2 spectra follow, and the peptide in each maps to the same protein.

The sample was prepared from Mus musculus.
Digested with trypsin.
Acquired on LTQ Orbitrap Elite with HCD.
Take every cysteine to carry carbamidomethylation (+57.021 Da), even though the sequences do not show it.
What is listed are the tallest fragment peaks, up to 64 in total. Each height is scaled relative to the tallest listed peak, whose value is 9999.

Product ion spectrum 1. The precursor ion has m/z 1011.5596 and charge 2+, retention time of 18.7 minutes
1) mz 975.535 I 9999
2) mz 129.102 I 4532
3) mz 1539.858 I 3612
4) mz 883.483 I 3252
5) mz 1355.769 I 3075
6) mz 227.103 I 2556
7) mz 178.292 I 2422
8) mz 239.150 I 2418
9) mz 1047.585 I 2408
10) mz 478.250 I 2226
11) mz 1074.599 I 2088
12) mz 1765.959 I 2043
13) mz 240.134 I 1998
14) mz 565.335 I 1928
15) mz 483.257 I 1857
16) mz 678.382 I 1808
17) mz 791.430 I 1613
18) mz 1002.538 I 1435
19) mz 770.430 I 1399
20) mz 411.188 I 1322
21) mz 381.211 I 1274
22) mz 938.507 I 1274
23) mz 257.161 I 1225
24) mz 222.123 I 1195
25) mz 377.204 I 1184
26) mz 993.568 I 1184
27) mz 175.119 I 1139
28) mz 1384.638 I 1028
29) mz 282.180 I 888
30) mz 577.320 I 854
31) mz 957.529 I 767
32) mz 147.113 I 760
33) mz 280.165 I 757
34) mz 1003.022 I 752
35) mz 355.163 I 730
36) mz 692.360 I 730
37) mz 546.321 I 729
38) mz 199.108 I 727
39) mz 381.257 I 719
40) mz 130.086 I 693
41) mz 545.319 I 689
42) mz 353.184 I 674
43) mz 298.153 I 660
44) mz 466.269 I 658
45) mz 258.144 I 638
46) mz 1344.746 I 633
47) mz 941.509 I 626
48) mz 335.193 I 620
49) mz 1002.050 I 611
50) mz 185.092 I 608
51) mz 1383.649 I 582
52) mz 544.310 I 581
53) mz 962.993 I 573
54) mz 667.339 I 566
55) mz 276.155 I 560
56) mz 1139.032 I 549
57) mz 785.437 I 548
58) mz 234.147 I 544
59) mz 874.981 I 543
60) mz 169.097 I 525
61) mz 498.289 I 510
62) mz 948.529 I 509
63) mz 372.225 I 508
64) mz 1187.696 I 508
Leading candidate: KQPEPSPALVPSLTVTTEK [99%]
Fragment ions:
1) mz 975.535 I 9999 label y9
2) mz 129.102 I 4532 label y1-H2O
3) mz 1539.858 I 3612 label y15
4) mz 883.483 I 3252 label y17++
5) mz 1355.769 I 3075 label y13
6) mz 227.103 I 2556 label internal PE
7) mz 178.292 I 2422 label ?
8) mz 239.150 I 2418 label b2-H2O
9) mz 1047.585 I 2408 label b10
10) mz 478.250 I 2226 label y4
11) mz 1074.599 I 2088 label y10
12) mz 1765.959 I 2043 label y17
13) mz 240.134 I 1998 label b2-NH3
14) mz 565.335 I 1928 label internal PSPALV
15) mz 483.257 I 1857 label b4
16) mz 678.382 I 1808 label y13++
17) mz 791.430 I 1613 label ?
18) mz 1002.538 I 1435 label p-H2O++
19) mz 770.430 I 1399 label y15++
20) mz 411.188 I 1322 label internal PEPS
21) mz 381.211 I 1274 label ?
22) mz 938.507 I 1274 label b18++
23) mz 257.161 I 1225 label b2
24) mz 222.123 I 1195 label ?
25) mz 377.204 I 1184 label y3
26) mz 993.568 I 1184 label ?
27) mz 175.119 I 1139 label ?
28) mz 1384.638 I 1028 label ?
29) mz 282.180 I 888 label internal PAL
30) mz 577.320 I 854 label y5
31) mz 957.529 I 767 label y9-H2O
32) mz 147.113 I 760 label y1
33) mz 280.165 I 757 label ?
34) mz 1003.022 I 752 label ?
35) mz 355.163 I 730 label internal QPE
36) mz 692.360 I 730 label ?
37) mz 546.321 I 729 label ?
38) mz 199.108 I 727 label internal PE-CO
39) mz 381.257 I 719 label ?
40) mz 130.086 I 693 label y1-NH3
41) mz 545.319 I 689 label ?
42) mz 353.184 I 674 label internal PSPA
43) mz 298.153 I 660 label ?
44) mz 466.269 I 658 label internal PSPAL
45) mz 258.144 I 638 label y2-H2O
46) mz 1344.746 I 633 label b13
47) mz 941.509 I 626 label ?
48) mz 335.193 I 620 label ?
49) mz 1002.050 I 611 label ?
50) mz 185.092 I 608 label internal PS
51) mz 1383.649 I 582 label ?
52) mz 544.310 I 581 label ?
53) mz 962.993 I 573 label ?
54) mz 667.339 I 566 label b6
55) mz 276.155 I 560 label y2
56) mz 1139.032 I 549 label ?
57) mz 785.437 I 548 label ?
58) mz 234.147 I 544 label ?
59) mz 874.981 I 543 label y17-NH3++
60) mz 169.097 I 525 label internal PA
61) mz 498.289 I 510 label internal PSLTV
62) mz 948.529 I 509 label b9
63) mz 372.225 I 508 label ?
64) mz 1187.696 I 508 label y11

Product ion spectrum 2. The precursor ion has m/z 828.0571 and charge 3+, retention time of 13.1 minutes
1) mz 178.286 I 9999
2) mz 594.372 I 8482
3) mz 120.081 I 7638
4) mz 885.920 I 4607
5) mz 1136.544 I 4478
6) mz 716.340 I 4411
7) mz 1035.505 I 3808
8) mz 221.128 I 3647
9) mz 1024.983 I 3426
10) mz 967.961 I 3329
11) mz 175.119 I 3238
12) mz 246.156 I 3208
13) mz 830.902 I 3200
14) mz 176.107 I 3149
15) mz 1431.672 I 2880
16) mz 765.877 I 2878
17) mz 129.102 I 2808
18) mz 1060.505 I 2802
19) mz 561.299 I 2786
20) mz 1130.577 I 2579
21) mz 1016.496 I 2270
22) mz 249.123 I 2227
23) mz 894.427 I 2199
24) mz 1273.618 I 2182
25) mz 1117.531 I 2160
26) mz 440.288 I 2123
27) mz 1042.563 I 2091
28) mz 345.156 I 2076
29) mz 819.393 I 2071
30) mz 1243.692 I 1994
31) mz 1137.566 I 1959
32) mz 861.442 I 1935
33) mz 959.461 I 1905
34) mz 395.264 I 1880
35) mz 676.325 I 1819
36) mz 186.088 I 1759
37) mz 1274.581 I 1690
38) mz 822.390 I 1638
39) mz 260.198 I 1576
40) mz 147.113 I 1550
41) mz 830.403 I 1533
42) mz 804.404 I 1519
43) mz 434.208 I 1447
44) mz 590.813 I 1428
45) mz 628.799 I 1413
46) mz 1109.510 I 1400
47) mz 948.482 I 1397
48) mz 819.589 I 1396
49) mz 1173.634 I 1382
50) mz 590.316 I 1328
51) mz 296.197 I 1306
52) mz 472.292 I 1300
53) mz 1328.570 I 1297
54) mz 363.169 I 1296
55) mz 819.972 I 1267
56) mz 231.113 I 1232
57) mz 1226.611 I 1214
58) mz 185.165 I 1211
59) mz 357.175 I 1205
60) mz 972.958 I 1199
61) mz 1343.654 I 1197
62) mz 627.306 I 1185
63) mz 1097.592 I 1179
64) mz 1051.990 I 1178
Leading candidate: FTNANFQEVSAHTSSGKDVSEAR [99%]
Fragment ions:
1) mz 178.286 I 9999 label ?
2) mz 594.372 I 8482 label ?
3) mz 120.081 I 7638 label immonium F
4) mz 885.920 I 4607 label y17-NH3++
5) mz 1136.544 I 4478 label y11
6) mz 716.340 I 4411 label y14++
7) mz 1035.505 I 3808 label y10
8) mz 221.128 I 3647 label a2
9) mz 1024.983 I 3426 label y19++
10) mz 967.961 I 3329 label y18++
11) mz 175.119 I 3238 label y1
12) mz 246.156 I 3208 label y2
13) mz 830.902 I 3200 label ?
14) mz 176.107 I 3149 label ?
15) mz 1431.672 I 2880 label y14
16) mz 765.877 I 2878 label y15++
17) mz 129.102 I 2808 label ?
18) mz 1060.505 I 2802 label y20++
19) mz 561.299 I 2786 label y5
20) mz 1130.577 I 2579 label ?
21) mz 1016.496 I 2270 label ?
22) mz 249.123 I 2227 label b2
23) mz 894.427 I 2199 label y17++
24) mz 1273.618 I 2182 label y12
25) mz 1117.531 I 2160 label y21++
26) mz 440.288 I 2123 label ?
27) mz 1042.563 I 2091 label ?
28) mz 345.156 I 2076 label b3-H2O
29) mz 819.393 I 2071 label ?
30) mz 1243.692 I 1994 label ?
31) mz 1137.566 I 1959 label ?
32) mz 861.442 I 1935 label y8
33) mz 959.461 I 1905 label y18-NH3++
34) mz 395.264 I 1880 label ?
35) mz 676.325 I 1819 label y6
36) mz 186.088 I 1759 label internal NA
37) mz 1274.581 I 1690 label ?
38) mz 822.390 I 1638 label p-NH3+++
39) mz 260.198 I 1576 label ?
40) mz 147.113 I 1550 label ?
41) mz 830.403 I 1533 label y16++
42) mz 804.404 I 1519 label ?
43) mz 434.208 I 1447 label b4
44) mz 590.813 I 1428 label ?
45) mz 628.799 I 1413 label y12-NH3++
46) mz 1109.510 I 1400 label ?
47) mz 948.482 I 1397 label y9
48) mz 819.589 I 1396 label ?
49) mz 1173.634 I 1382 label ?
50) mz 590.316 I 1328 label ?
51) mz 296.197 I 1306 label ?
52) mz 472.292 I 1300 label ?
53) mz 1328.570 I 1297 label ?
54) mz 363.169 I 1296 label b3
55) mz 819.972 I 1267 label ?
56) mz 231.113 I 1232 label b2-H2O
57) mz 1226.611 I 1214 label ?
58) mz 185.165 I 1211 label ?
59) mz 357.175 I 1205 label internal QEV
60) mz 972.958 I 1199 label ?
61) mz 1343.654 I 1197 label ?
62) mz 627.306 I 1185 label ?
63) mz 1097.592 I 1179 label ?
64) mz 1051.990 I 1178 label y20-NH3++

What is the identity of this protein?
Protein AF-10 (Mllt10, O54826).

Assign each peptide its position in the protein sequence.
KQPEPSPALVPSLTVTTEK (247-265), FTNANFQEVSAHTSSGKDVSEAR (289-311).

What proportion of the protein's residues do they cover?
They cover 4% of the protein, 42 of its 1068 residues.